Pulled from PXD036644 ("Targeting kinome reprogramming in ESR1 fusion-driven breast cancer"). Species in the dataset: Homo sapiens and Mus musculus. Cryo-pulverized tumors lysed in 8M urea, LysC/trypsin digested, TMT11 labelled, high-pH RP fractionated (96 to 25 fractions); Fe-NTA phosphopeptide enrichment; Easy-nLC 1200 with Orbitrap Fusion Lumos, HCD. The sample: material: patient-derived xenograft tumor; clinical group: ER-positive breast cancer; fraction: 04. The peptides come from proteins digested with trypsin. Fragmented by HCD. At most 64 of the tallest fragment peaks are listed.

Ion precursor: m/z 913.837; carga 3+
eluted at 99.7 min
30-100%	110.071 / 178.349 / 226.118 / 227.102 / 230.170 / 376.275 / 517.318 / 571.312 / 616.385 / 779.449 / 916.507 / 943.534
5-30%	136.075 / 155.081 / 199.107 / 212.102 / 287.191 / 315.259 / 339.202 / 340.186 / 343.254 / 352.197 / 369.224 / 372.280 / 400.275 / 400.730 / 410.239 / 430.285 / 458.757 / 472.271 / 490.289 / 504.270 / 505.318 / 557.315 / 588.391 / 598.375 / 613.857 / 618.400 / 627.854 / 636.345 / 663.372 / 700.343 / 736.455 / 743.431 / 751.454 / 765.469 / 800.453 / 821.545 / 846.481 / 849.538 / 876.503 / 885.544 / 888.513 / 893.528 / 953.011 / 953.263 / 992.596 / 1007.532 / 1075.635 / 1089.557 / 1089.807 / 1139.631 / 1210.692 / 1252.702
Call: (tmt)-SLSVYHPQLAYC(cam)VVQFLEK(tmt) (confidence 0.99)
Modifications: a TMT 6/10/11-plex tag on the N-terminus, carbamidomethylation on C12 and a TMT 6/10/11-plex tag on K19
Monoisotopic mass: 2738.4871 Da
Backbone bonds with an ion: 14 of 18
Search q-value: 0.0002
Observed mass: 2738.489 Da
Assigned peaks:
110.071  imm H
136.075  imm Y
226.118  PQ internal
230.170  whole tag
339.202  PQL internal
376.275  y1+
410.239  PQLA internal
430.285  b2+
458.757  b6++
505.318  y2+
517.318  b3+
571.312  b8++
588.391  a4+
598.375  b4-H2O+
616.385  b4+
618.400  y3+
627.854  b9++
663.372  b10++
751.454  a5+
765.469  y4+
779.449  b5+
876.503  y5-NH3+
888.513  a6+
893.528  y5+
916.507  b6+
992.596  y6+